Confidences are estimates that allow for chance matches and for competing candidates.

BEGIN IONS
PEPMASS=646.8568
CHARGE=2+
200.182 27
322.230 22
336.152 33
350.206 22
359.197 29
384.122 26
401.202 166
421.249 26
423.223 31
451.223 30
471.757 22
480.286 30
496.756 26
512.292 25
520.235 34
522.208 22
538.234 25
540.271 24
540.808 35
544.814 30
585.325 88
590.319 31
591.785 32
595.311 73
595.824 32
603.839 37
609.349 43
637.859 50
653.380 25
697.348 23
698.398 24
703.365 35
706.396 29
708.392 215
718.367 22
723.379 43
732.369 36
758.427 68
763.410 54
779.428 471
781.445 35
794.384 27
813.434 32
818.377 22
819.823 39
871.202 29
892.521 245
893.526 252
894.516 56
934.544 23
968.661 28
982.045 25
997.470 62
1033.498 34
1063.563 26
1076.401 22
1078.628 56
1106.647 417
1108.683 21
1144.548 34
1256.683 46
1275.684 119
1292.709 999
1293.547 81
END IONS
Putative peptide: GEK(+86.04)LALDYGIK - 45%; or GEK(+86.04)LAIDYGIK - 45%
The I/L forms fit the peaks equally well.
Observed mass: 1291.699 Da
Ion assignments (first sequence): {"1292.709": "prec", "779.428": "y7", "1106.647": "y9", "893.526": "y8+i", "892.521": "y8", "708.392": "y6", "401.202": "b3", "585.325": "b5", "595.311": "y5", "637.859": "prec-H2O(2+)", "609.349": "y10-H2O(2+)", "813.434": "b7", "544.814": "y9-H2O(2+)", "480.286": "y4", "698.398": "b6"}

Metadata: Species: Mus musculus. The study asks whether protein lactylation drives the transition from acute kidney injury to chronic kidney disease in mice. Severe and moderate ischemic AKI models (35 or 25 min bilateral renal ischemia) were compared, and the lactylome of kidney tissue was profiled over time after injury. Experimental condition: material: kidney. Cleavage enzyme: trypsin. Data acquired on timsTOF Pro. These are deconvoluted peaks, so an ion of higher charge, the precursor included, can appear at its 1+ m/z.